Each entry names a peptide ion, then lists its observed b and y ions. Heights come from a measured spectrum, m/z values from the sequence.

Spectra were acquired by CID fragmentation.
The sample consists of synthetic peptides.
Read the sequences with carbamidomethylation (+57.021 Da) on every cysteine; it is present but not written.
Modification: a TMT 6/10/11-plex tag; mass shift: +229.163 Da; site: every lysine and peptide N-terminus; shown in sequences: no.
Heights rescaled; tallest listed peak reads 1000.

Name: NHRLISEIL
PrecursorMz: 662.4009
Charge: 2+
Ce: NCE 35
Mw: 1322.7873
peaks:
  245.186: 10  # y2
  344.213: 30  # b1
  375.732: 40  # b4²⁺
  432.274: 100  # b5²⁺
  475.790: 50  # b6²⁺
  481.272: 20  # b2
  540.312: 1000  # b7²⁺
  574.345: 30  # y5
  596.854: 540  # b8²⁺
  637.373: 30  # b3
  843.530: 20  # y7
  863.541: 20  # b5
  980.589: 60  # y8
  1079.616: 50  # b7

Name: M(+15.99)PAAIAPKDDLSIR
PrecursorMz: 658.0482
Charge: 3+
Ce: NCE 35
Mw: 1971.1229
peaks:
  377.206: 250  # b1
  488.319: 750  # y4
  586.845: 250  # y8²⁺
  603.346: 250  # y5
  622.364: 250  # y9²⁺
  627.886: 250  # b8²⁺
  685.399: 250  # b9²⁺
  742.913: 1000  # b10²⁺
  798.470: 375  # y13²⁺
  799.455: 500  # b11²⁺

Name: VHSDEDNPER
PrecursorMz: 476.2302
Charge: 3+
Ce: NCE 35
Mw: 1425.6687
peaks:
  175.119: 160  # y1
  201.111: 20  # y3²⁺
  233.652: 220  # b2²⁺
  258.132: 30  # y4²⁺
  277.168: 140  # b3²⁺
  304.162: 60  # y2
  315.646: 40  # y5²⁺
  329.239: 120  # b1
  334.682: 860  # b4²⁺
  380.167: 40  # y6²⁺
  399.203: 550  # b5²⁺
  401.214: 510  # y3
  437.680: 110  # y7²⁺
  456.717: 1000  # b6²⁺
  466.298: 680  # b2
  513.738: 560  # b7²⁺
  515.257: 610  # y4
  553.330: 100  # b3
  562.265: 50  # b8²⁺
  626.786: 150  # b9²⁺
  630.284: 380  # y5
  668.357: 20  # b4
  759.327: 270  # y6
  797.399: 10  # b5
  874.354: 80  # y7
  912.426: 20  # b6
  961.386: 60  # y8

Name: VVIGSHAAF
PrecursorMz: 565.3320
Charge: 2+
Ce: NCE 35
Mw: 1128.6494
peaks:
  411.755: 570  # b6²⁺
  428.307: 20  # b2
  445.219: 20  # y4
  447.274: 930  # b7²⁺
  482.793: 1000  # b8²⁺
  541.391: 40  # b3
  598.413: 30  # b4
  685.445: 130  # b5
  822.503: 40  # b6

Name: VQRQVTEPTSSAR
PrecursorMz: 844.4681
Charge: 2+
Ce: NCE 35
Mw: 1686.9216
peaks:
  329.239: 40  # b1
  333.188: 30  # y3
  420.220: 20  # y4
  457.297: 40  # b2
  535.811: 80  # b7²⁺
  584.338: 20  # b8²⁺
  613.398: 60  # b3
  616.323: 30  # y11²⁺
  618.321: 1000  # y6
  634.862: 40  # b9²⁺
  678.378: 70  # b10²⁺
  680.352: 50  # y12²⁺
  721.894: 70  # b11²⁺
  741.457: 70  # b4
  747.363: 130  # y7
  757.412: 180  # b12²⁺
  848.411: 10  # y8
  941.573: 70  # b6
  947.479: 90  # y9
  1070.616: 890  # b7
  1075.538: 130  # y10
  1231.639: 10  # y11
  1268.716: 20  # b9
  1355.748: 20  # b10
  1359.698: 20  # y12
  1442.780: 40  # b11
  1513.817: 200  # b12

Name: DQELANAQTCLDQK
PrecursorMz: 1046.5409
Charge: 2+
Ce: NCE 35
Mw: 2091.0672
peaks:
  345.197: 210  # b1
  376.276: 230  # y1
  473.256: 210  # b2
  504.334: 1000  # y2
  561.295: 10  # y7²⁺
  602.298: 560  # b3
  619.361: 160  # y3
  653.835: 20  # y9²⁺
  689.353: 20  # y10²⁺
  715.382: 470  # b4
  732.445: 100  # y4
  786.419: 440  # b5
  874.446: 50  # y13²⁺
  892.476: 260  # y5
  900.462: 480  # b6
  971.500: 460  # b7
  993.524: 660  # y6
  1099.558: 300  # b8
  1121.582: 230  # y7
  1192.619: 400  # y8
  1200.606: 110  # b9
  1306.662: 420  # y9
  1360.636: 160  # b10
  1377.699: 420  # y10
  1473.720: 180  # b11
  1490.783: 250  # y11
  1588.747: 960  # b12
  1619.826: 90  # y12
  1716.806: 190  # b13
  1747.885: 80  # y13

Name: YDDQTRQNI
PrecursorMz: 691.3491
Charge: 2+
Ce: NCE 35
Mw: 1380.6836
peaks:
  393.234: 60  # b1
  495.236: 10  # y8²⁺
  504.751: 130  # b6²⁺
  508.260: 480  # b2
  530.305: 40  # y4
  568.780: 90  # b7²⁺
  623.287: 1000  # b3
  625.802: 200  # b8²⁺
  631.352: 70  # y5
  751.346: 100  # b4
  759.411: 760  # y6
  852.394: 70  # b5
  874.438: 340  # y7
  989.465: 100  # y8
  1008.495: 30  # b6

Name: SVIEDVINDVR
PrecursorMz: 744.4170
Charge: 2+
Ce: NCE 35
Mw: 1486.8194
peaks:
  274.187: 650  # y2
  317.202: 70  # b1
  389.214: 20  # y3
  416.271: 90  # b2
  503.257: 10  # y4
  529.355: 90  # b3
  616.341: 30  # y5
  658.397: 110  # b4
  715.410: 460  # y6
  773.424: 540  # b5
  830.437: 100  # y7
  872.493: 150  # b6
  959.479: 80  # y8
  985.577: 100  # b7
  1072.563: 90  # y9
  1099.620: 40  # b8
  1171.632: 60  # y10
  1214.647: 1000  # b9
  1313.715: 50  # b10

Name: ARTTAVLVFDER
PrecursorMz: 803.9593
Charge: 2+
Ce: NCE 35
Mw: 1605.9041
peaks:
  301.207: 10  # b1
  304.162: 460  # y2
  415.258: 40  # b6²⁺
  457.308: 30  # b2
  471.800: 10  # b7²⁺
  474.761: 10  # y8²⁺
  521.335: 30  # b8²⁺
  575.809: 20  # y10²⁺
  652.382: 140  # b10²⁺
  653.859: 30  # y11²⁺
  716.904: 50  # b11²⁺
  730.441: 40  # b5
  778.409: 40  # y6
  829.509: 20  # b6
  942.593: 30  # b7
  1041.662: 40  # b8
  1049.563: 10  # y9
  1150.610: 60  # y10
  1188.730: 30  # b9
  1303.757: 1000  # b10
  1306.711: 10  # y11
  1432.800: 100  # b11

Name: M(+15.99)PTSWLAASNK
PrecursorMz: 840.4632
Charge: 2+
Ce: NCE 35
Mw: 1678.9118
peaks:
  376.276: 330  # y1
  377.206: 510  # b1
  416.758: 20  # y6²⁺
  474.258: 30  # b2
  490.319: 130  # y2
  509.798: 20  # y7²⁺
  553.314: 10  # y8²⁺
  575.306: 30  # b3
  577.351: 310  # y3
  648.388: 450  # y4
  652.364: 480  # y10²⁺
  662.338: 170  # b4
  719.425: 530  # y5
  832.509: 470  # y6
  848.417: 30  # b5
  961.501: 150  # b6
  1018.588: 250  # y7
  1032.539: 110  # b7
  1103.576: 100  # b8
  1105.620: 140  # y8
  1190.608: 110  # b9
  1206.668: 40  # y9
  1303.721: 1000  # y10
  1304.651: 930  # b10

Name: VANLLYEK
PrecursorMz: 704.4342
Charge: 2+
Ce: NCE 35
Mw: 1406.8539
peaks:
  329.239: 450  # b1
  376.276: 810  # y1
  400.276: 300  # b2
  447.779: 70  # y5²⁺
  504.800: 30  # y6²⁺
  505.318: 420  # y2
  514.319: 530  # b3
  540.319: 20  # y7²⁺
  627.403: 770  # b4
  668.382: 1000  # y3
  740.487: 620  # b5
  781.466: 760  # y4
  894.550: 260  # y5
  903.550: 310  # b6
  1008.593: 430  # y6
  1032.593: 490  # b7
  1079.630: 770  # y7